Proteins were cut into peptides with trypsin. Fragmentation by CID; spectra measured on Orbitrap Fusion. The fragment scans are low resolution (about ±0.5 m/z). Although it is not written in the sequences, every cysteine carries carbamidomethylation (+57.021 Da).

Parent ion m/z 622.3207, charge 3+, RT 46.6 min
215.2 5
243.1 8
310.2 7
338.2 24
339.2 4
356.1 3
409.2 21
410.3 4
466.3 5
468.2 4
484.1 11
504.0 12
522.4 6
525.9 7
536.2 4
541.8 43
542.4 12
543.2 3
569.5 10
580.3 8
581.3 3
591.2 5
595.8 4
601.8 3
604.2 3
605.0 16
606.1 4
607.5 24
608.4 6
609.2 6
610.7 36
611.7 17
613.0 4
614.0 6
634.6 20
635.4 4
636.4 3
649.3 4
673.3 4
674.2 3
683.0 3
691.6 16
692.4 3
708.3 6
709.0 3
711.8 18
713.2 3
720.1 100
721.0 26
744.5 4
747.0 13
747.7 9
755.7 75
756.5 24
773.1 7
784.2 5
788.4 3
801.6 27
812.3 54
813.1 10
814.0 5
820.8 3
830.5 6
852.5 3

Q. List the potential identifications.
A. EIIAGNGCGPDGDHVLLK 0.99

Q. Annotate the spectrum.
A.
b3-H2O: 338.2
b3: 356.1
b4-H2O: 409.2
b4-H2O isotope: 410.3
b5-H2O: 466.3
b5: 484.1
y15^3: 504.0
y10^2: 525.9
y16^3: 541.8
b6-H2O: 580.3
y12^2: 634.6
y13^2: 691.6
y14^2: 720.1
b15^2: 747.0
y15^2: 755.7
y16^2: 812.3

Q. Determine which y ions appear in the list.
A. y10, y12, y13, y14, y15 and y16.